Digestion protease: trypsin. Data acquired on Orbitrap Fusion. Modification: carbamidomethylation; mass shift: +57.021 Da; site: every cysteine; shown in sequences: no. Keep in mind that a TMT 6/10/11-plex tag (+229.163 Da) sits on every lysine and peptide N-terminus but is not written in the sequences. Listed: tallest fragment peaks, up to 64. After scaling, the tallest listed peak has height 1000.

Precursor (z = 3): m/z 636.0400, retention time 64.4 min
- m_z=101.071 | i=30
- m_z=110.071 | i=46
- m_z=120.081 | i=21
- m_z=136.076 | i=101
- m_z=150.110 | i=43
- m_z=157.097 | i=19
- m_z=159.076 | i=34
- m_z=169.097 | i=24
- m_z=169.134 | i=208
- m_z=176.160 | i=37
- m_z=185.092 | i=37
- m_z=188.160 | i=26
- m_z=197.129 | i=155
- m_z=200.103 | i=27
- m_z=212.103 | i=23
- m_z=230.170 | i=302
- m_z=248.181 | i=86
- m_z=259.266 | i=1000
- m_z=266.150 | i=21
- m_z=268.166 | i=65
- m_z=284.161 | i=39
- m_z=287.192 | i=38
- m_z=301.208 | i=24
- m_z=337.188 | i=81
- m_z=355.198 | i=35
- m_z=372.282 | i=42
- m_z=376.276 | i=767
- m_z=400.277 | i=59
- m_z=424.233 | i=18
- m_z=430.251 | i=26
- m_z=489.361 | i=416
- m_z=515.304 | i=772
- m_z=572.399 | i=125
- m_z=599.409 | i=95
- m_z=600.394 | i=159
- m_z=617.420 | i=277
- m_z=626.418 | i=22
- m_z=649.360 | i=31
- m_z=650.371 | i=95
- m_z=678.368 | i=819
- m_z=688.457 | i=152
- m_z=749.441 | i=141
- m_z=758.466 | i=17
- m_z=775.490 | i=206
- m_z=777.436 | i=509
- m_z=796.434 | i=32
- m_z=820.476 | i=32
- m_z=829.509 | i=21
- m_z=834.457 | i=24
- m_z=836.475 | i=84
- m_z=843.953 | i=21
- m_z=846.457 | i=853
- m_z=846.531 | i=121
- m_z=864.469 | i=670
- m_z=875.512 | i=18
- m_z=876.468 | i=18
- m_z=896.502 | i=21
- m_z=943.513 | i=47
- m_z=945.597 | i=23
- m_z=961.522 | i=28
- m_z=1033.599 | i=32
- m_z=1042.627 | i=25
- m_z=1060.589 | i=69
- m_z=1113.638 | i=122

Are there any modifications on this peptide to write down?
No, none.

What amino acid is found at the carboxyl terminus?
Lysine, i.e. K.

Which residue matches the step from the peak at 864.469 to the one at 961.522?
It works out to 97.053, which fits proline (P) (residue mass 97.053).

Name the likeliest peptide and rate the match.
1. GIDYVSPVASAQIK, probability 0.99

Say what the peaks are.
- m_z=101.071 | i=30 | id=immonium Q
- m_z=110.071 | i=46 | id=?
- m_z=120.081 | i=21 | id=?
- m_z=136.076 | i=101 | id=immonium Y
- m_z=150.110 | i=43 | id=?
- m_z=157.097 | i=19 | id=internal SP-CO
- m_z=159.076 | i=34 | id=internal AS
- m_z=169.097 | i=24 | id=?
- m_z=169.134 | i=208 | id=internal PV-CO
- m_z=176.160 | i=37 | id=?
- m_z=185.092 | i=37 | id=internal SP
- m_z=188.160 | i=26 | id=?
- m_z=197.129 | i=155 | id=internal PV
- m_z=200.103 | i=27 | id=internal AQ
- m_z=212.103 | i=23 | id=?
- m_z=230.170 | i=302 | id=whole tag
- m_z=248.181 | i=86 | id=?
- m_z=259.266 | i=1000 | id=?
- m_z=266.150 | i=21 | id=internal VSP-H2O
- m_z=268.166 | i=65 | id=internal PVA
- m_z=284.161 | i=39 | id=internal VSP
- m_z=287.192 | i=38 | id=b1
- m_z=301.208 | i=24 | id=?
- m_z=337.188 | i=81 | id=?
- m_z=355.198 | i=35 | id=internal SPVA
- m_z=372.282 | i=42 | id=a2
- m_z=376.276 | i=767 | id=y1
- m_z=400.277 | i=59 | id=b2
- m_z=424.233 | i=18 | id=?
- m_z=430.251 | i=26 | id=?
- m_z=489.361 | i=416 | id=y2
- m_z=515.304 | i=772 | id=b3
- m_z=572.399 | i=125 | id=?
- m_z=599.409 | i=95 | id=y3-H2O
- m_z=600.394 | i=159 | id=y3-NH3
- m_z=617.420 | i=277 | id=y3
- m_z=626.418 | i=22 | id=?
- m_z=649.360 | i=31 | id=?
- m_z=650.371 | i=95 | id=a4
- m_z=678.368 | i=819 | id=b4
- m_z=688.457 | i=152 | id=y4
- m_z=749.441 | i=141 | id=a5
- m_z=758.466 | i=17 | id=y5-NH3
- m_z=775.490 | i=206 | id=y5
- m_z=777.436 | i=509 | id=b5
- m_z=796.434 | i=32 | id=?
- m_z=820.476 | i=32 | id=?
- m_z=829.509 | i=21 | id=?
- m_z=834.457 | i=24 | id=?
- m_z=836.475 | i=84 | id=a6
- m_z=843.953 | i=21 | id=?
- m_z=846.457 | i=853 | id=b6-H2O
- m_z=846.531 | i=121 | id=y6
- m_z=864.469 | i=670 | id=b6
- m_z=875.512 | i=18 | id=?
- m_z=876.468 | i=18 | id=?
- m_z=896.502 | i=21 | id=?
- m_z=943.513 | i=47 | id=b7-H2O
- m_z=945.597 | i=23 | id=y7
- m_z=961.522 | i=28 | id=b7
- m_z=1033.599 | i=32 | id=?
- m_z=1042.627 | i=25 | id=?
- m_z=1060.589 | i=69 | id=b8
- m_z=1113.638 | i=122 | id=?

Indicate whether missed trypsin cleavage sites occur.
None were missed.